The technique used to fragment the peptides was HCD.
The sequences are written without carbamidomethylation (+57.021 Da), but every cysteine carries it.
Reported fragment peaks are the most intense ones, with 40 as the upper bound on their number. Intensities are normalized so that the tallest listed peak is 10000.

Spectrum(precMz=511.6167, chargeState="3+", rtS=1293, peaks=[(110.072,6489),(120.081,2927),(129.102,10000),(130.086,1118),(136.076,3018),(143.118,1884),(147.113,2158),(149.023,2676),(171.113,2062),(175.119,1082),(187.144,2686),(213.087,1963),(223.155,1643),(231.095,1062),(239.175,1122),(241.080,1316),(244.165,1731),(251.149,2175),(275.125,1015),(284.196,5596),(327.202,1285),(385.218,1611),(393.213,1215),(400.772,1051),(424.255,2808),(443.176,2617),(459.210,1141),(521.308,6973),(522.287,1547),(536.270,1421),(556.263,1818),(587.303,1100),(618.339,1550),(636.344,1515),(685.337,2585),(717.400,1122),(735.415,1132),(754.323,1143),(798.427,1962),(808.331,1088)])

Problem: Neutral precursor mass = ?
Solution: Evaluating 3 × (m/z − 1.00728) gives 1531.828 Da.

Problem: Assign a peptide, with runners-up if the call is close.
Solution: HLQLGSVLYHHTK
Estimated confidence: very high, 99%

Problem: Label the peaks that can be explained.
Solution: {"Imm-H": 110.07, "y1-H2O": 129.10, "y1-NH3": 130.09, "Imm-Y": 136.08, "y1": 147.11, "a2": 223.16, "b2": 251.15, "y3": 385.22, "y4": 522.29, "b6-H2O": 618.34, "b6": 636.34, "y5": 685.34, "b7-H2O": 717.40, "b7": 735.42, "y6": 798.43}

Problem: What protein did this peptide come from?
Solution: MAU2 chromatid cohesion factor homolog (MAU2, Q9Y6X3), residues 68 to 80.

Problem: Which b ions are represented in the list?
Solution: b2, b6 and b7.

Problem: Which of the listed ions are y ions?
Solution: y1, y3, y4, y5 and y6.